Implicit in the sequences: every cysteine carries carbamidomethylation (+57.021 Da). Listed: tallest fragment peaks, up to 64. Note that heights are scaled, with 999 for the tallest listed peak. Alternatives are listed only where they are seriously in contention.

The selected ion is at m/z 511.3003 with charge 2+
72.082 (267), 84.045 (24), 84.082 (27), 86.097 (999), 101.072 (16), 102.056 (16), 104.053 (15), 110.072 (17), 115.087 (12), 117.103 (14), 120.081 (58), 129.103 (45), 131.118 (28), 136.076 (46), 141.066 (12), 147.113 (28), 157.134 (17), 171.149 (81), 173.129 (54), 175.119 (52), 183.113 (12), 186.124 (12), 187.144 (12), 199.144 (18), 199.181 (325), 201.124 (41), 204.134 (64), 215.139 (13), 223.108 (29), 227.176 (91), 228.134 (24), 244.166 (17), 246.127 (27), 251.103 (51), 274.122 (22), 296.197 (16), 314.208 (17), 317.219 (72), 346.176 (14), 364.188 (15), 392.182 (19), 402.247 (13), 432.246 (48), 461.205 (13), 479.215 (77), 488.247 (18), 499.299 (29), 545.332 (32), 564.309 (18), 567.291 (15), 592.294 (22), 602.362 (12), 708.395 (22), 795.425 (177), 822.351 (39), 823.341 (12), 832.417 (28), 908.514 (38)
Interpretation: ILSYLDIGK
Assignment confidence: very strong
Mods: none | Monoisotopic mass: 1020.5855 Da | Bonds covered: 8 of 8 | Taxon: Paracoccus denitrificans | Stretches of unproven order: none
Labelled peaks: 147.113 y1+ | 204.134 y2+ | 317.219 y3+ | 432.246 y4+ | 545.332 y5+ | 708.395 y6+ | 795.425 y7+ | 908.514 y8+ | 227.176 b2+ | 314.208 b3+ | 129.103 y1-H2O+ | 186.124 y2-H2O+ | 296.197 b3-H2O+ | 199.181 a2+ | 173.129 internal-LS-CO | 183.113 internal-LS-H2O | 201.124 internal-LS | 223.108 internal-SY-CO | 251.103 internal-SY | 346.176 internal-LSY-H2O | 364.188 internal-LSY | 392.182 internal-YLD | 479.215 internal-SYLD | 84.082 immonium K-NH3 | 86.097 immonium L/I | 136.076 immonium Y

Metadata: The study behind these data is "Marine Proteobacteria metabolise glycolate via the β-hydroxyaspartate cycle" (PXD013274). Sample source (organism): Paracoccus denitrificans PD1222. Conditions of this sample: strain: PD1222; material: cells; time: mid-exponential phase; extract: SDS lysate, tryptic peptides (SP3). The protease here was trypsin. The experiment used Q Exactive as its mass spectrometer.